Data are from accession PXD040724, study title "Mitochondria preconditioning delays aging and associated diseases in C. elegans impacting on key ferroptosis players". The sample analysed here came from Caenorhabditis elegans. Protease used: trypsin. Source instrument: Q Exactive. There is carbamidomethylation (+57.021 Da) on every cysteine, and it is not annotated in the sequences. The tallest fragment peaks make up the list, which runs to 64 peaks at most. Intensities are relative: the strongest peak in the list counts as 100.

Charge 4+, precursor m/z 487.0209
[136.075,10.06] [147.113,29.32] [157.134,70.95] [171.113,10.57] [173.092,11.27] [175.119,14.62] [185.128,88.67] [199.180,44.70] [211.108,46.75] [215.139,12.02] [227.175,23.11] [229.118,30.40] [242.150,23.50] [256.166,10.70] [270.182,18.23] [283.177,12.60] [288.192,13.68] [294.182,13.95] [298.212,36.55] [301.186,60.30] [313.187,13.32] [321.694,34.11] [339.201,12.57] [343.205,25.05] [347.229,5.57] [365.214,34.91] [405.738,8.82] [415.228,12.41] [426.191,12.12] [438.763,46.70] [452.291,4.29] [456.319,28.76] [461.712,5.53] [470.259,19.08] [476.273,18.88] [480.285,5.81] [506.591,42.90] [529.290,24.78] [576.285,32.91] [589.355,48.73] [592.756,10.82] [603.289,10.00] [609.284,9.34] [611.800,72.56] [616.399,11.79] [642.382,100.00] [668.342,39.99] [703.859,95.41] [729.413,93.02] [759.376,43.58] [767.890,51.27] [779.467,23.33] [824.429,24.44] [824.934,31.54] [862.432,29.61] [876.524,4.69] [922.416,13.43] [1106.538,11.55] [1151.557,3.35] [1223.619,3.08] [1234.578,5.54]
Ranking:
- IALLQALAGEREHQNPGK, 99%
Formula: C84H141N27O26 | Calculated mass: 1944.0541 Da | Matched intensity: 45% | Cleavages seen: 10 of 17 | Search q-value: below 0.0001 | Source protein: Probable UDP-N-acetylglucosamine pyrophosphorylase (C36A4.4, Q18493) | Position in protein: 144-161 | Organism: Caenorhabditis elegans | Observed mass: 1944.054 Da | Residues whose order the peaks leave open: I1-A2, G9-Q14, P16-G17
Ion assignments:
mz,ion
703.859,y13 2+
185.128,b2
611.800,y11 2+
157.134,a2
301.186,y3
767.890,y14 2+
759.376,y14-NH3 2+
668.342,y12 2+
298.212,b3
576.285,y10 2+
824.934,y15 2+ 13C
147.113,y1
824.429,y15 2+
242.150,int(LAG)
313.187,int(LQA)
283.177,y3-H2O
415.228,y4
256.166,int(ALA)
603.289,y11-NH3 2+
1151.557,y10